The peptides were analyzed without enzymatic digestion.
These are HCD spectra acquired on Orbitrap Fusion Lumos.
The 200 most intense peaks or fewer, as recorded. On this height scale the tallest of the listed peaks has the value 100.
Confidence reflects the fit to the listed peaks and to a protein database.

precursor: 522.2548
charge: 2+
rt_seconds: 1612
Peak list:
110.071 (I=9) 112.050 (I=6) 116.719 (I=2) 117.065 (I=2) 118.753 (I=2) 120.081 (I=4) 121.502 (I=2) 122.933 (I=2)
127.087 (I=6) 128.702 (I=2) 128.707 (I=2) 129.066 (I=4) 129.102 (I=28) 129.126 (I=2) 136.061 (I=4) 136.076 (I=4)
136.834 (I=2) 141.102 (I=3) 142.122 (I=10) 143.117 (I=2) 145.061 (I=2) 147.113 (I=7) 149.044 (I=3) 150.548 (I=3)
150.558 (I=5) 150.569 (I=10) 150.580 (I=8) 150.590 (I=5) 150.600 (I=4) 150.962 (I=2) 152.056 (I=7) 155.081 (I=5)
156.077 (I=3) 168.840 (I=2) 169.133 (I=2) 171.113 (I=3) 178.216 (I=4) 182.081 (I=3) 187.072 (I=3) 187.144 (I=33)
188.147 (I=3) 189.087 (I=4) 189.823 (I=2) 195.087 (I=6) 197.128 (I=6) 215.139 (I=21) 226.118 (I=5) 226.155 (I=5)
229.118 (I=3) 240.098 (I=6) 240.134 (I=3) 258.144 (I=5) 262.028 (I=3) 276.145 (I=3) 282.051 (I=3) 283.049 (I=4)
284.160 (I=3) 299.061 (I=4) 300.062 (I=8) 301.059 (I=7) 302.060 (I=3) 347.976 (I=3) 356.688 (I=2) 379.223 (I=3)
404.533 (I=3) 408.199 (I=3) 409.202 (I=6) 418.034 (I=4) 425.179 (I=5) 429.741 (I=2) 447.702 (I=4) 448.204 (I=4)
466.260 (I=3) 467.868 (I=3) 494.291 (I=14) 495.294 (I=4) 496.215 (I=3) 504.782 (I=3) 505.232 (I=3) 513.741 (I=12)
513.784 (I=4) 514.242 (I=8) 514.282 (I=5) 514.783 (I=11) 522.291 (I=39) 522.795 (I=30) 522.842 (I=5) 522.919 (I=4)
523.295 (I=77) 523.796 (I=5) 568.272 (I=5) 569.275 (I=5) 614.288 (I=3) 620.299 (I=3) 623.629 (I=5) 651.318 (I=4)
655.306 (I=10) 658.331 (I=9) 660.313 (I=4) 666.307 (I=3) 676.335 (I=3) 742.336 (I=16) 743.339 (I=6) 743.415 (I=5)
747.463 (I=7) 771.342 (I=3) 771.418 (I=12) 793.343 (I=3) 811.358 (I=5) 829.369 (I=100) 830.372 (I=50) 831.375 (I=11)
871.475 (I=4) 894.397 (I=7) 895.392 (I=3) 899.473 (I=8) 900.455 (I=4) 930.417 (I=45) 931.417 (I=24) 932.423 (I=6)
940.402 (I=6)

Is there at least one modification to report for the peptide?
Negative.

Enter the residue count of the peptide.
The peptide is 9 residues long.

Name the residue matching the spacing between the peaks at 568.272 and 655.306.
A residue mass of 87.032, that of serine (S), matches the observed gap of 87.034.

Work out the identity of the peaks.
* 182.08 = y1
* 568.27 = y4
* 655.31 = y5
* 742.34 = y6
* 829.37 = y7
* 930.42 = y8
* 215.14 = b2
* 811.36 = y7-H2O
* 197.13 = b2-H2O
* 284.16 = b3-H2O
* 187.14 = a2
* 513.74 = parent-NH3²⁺
* 136.08 = imm Y
* 188.15 = a2 13C
* 514.24 = parent-NH3²⁺ 13C
* 743.34 = y6 13C
* 830.37 = y7 13C
* 831.38 = y7 13C2
* 931.42 = y8 13C
* 932.42 = y8 13C2

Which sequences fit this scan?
{"ITSSSTREY": "99%"}

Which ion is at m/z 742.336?
The ion observed at m/z 742.336 is y6. It represents the last 6 residues (SSTREY), charge 1+.

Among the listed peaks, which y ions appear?
y1, y4, y5, y6, y7 and y8.